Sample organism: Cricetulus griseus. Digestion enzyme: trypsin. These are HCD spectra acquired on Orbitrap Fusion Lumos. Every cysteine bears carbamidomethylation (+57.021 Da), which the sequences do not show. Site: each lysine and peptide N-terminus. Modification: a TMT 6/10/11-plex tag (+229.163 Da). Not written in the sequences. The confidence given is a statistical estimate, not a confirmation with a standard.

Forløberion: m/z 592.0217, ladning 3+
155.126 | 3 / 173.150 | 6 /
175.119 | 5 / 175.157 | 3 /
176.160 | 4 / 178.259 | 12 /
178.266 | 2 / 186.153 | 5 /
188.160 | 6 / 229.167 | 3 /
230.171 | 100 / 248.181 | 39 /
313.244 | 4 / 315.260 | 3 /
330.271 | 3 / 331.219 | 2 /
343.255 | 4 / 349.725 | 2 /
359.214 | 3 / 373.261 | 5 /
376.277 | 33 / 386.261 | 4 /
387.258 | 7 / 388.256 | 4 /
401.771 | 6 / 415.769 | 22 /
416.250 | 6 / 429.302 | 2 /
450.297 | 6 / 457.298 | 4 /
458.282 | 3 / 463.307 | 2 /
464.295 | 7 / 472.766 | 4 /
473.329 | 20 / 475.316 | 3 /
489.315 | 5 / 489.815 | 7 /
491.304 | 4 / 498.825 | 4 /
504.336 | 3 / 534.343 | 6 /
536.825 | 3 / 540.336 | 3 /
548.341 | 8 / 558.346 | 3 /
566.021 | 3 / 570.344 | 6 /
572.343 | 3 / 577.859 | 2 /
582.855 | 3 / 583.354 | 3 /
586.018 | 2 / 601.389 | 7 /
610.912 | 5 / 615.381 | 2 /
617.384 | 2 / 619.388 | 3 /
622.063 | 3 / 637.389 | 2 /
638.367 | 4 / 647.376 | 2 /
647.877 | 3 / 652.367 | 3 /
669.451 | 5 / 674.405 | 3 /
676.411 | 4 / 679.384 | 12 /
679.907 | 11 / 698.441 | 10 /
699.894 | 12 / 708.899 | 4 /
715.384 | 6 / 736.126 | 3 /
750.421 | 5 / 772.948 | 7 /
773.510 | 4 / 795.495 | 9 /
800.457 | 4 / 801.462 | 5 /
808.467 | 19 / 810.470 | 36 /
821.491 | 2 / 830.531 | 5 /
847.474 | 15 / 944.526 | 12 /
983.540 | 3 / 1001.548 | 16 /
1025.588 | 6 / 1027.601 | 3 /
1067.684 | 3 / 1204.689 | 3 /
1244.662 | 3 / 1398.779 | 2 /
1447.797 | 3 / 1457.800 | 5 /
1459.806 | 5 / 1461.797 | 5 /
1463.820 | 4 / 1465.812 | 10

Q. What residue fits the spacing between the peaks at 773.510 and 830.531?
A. Measured gap 57.021 versus residue mass 57.021: a match to glycine (G).

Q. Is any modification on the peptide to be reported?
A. No modification to report.

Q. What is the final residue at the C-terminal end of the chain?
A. That is lysine (K).

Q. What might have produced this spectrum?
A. WKGPPASTDK
Confidence: 0.99

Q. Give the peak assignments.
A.
ion	m/z
y1	376.277
y2	491.304
y4	679.384
y5	750.421
y6	847.474
y7	944.526
y7++	472.766
y8	1001.548
y9++	679.907
b1	416.250
b2	773.510
b2++	387.258
b3	830.531
b3++	415.769
b4++	464.295
b6++	548.341
b9	1398.779
b9++	699.894
y8-H2O	983.540
b7-H2O++	582.855
a1	388.256
p-H2O+++	586.018
whole tag	230.171
b7-H2O++ isotope	583.354